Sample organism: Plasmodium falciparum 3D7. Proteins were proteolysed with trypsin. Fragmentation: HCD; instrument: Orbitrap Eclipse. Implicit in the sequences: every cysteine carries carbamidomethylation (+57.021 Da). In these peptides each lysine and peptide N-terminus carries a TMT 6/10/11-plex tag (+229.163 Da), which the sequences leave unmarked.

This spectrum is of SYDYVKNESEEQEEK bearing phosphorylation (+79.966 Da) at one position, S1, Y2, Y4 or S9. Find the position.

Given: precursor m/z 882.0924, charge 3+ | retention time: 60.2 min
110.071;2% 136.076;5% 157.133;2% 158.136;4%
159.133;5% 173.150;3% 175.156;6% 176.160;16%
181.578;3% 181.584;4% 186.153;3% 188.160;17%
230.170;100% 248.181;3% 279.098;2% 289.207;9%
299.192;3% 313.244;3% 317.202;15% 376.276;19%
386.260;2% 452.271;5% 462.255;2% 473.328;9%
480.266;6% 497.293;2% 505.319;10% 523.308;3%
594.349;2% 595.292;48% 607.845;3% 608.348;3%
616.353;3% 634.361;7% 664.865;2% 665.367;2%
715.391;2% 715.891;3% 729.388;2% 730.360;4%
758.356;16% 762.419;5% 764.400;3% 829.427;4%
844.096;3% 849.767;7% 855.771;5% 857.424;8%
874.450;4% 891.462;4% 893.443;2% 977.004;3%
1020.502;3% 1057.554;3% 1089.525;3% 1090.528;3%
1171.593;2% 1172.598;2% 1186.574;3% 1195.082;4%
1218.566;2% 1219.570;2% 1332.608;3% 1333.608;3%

The position is S9, as in SYDYVKNES(+79.97)EEQEEK. Checked against b6++ at 607.845, b4 at 758.356 and b5 at 857.424: S9 fits, no fit for Y4. With the modification on S9 there is a fit to b3 at 595.292, b4 at 758.356 and b5 at 857.424; with it on Y2 there is not. Placement on S9 fits b1 at 317.202, b3 at 595.292 and b4 at 758.356; placement on S1 does not.

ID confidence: 99%
Identified fragments:
376.276: y1
505.319: y2
634.361: y3
762.419: y4
891.462: y5
1020.502: y6
317.202: b1
480.266: b2
595.292: b3
758.356: b4
857.424: b5
607.845: b6++
664.865: b7++
729.388: b8++
616.353: y3-H2O
1089.525: y7-H3PO4
1218.566: y8-H3PO4
1332.608: y9-H3PO4
462.255: b2-H2O
289.207: a1
452.271: a2
730.360: a4
829.427: a5
279.098: internal YD
136.076: imm Y
230.170: intact tag
608.348: b6++ isotope
665.367: b7++ isotope
1090.528: y7-H3PO4 isotope
1219.570: y8-H3PO4 isotope
1333.608: y9-H3PO4 isotope